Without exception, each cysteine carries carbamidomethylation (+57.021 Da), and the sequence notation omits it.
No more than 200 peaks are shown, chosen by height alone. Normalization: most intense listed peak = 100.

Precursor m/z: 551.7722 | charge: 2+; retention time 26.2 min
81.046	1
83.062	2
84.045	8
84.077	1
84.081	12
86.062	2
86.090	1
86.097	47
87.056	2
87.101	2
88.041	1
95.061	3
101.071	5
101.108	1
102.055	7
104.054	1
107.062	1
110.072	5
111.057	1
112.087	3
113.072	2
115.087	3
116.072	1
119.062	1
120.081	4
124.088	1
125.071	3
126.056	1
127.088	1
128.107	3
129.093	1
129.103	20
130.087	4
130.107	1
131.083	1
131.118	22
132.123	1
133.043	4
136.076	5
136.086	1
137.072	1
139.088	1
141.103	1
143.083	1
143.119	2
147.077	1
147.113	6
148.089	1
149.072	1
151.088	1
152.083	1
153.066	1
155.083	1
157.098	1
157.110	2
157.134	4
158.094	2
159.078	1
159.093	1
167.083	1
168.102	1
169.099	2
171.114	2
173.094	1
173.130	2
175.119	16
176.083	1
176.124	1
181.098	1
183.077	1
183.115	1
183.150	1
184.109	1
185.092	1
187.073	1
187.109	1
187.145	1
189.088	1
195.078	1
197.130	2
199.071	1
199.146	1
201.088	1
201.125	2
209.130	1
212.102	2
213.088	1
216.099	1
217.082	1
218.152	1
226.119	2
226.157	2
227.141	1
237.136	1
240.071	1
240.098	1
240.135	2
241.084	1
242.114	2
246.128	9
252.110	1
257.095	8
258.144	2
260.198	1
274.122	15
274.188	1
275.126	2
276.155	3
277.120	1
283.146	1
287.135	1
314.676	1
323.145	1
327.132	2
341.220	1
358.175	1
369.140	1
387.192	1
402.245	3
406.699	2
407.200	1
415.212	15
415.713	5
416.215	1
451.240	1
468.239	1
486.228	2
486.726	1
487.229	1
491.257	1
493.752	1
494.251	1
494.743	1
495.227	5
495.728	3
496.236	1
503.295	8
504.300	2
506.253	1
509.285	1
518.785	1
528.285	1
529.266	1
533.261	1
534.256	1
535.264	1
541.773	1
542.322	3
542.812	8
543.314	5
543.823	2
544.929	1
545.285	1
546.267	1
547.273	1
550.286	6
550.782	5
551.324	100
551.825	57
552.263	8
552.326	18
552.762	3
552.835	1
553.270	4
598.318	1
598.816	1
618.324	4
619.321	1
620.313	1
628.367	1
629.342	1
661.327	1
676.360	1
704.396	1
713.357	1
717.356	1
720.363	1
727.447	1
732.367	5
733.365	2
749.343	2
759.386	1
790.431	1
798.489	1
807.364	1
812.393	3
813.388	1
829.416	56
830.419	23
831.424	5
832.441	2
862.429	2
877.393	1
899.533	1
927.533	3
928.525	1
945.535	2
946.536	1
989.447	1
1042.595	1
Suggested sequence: ICPNDTGGLR - almost certain
Calculated mass: 1101.5237 Da
Protein match: Semaphorin-3C (SEMA3C, Q99985)
Neutral mass: 1101.530 Da
Peak assignments: imm. L/I = 86.097, imm. N = 87.056, imm. L/I M+1 = 87.101, imm. D = 88.041, imm. R-NH3 = 112.087, imm. C(cam) = 133.043, GL-CO internal = 143.119, y1-H2O = 157.110, y1-NH3 = 158.094, GL internal = 171.114, y1 = 175.119, y1 M+1 = 176.124, PN-CO internal = 184.109, DT-CO internal = 189.088, DT-H2O internal = 199.071, PN internal = 212.102, TGG internal = 216.099, DT internal = 217.082, a2 = 246.128, b2 = 274.122, b2 M+1 = 275.126, PND internal = 327.132, y7-NH3++ = 358.175, y4 = 402.245, y8-NH3++ = 406.699, y8-NH3++ M+1 = 407.200, y8++ = 415.212, y8++ M+1 = 415.713, y8++ M+2 = 416.215, y9-H2O++ = 486.228, y9-H2O++ M+1 = 486.726, y9-H2O++ M+2 = 487.229, y9++ = 495.227, y9++ M+1 = 495.728, y5 = 503.295, y5 M+1 = 504.300, y6 = 618.324, y7 = 732.367, y7 M+1 = 733.365, y8-NH3 = 812.393, y8 = 829.416, y8 M+1 = 830.419, y8 M+2 = 831.424, y9 = 989.447

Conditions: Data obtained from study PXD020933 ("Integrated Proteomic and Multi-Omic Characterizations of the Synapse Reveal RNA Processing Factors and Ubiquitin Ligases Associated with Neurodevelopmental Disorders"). Organisms in this study: Homo sapiens and Mus musculus. Sample conditions: strain: hiPSC-derived induced neurons; material: induced neurons; time: 3 weeks; extract: postsynaptic density fraction. Cleavage enzyme: trypsin. Spectra from Q Exactive, fragmentation method HCD.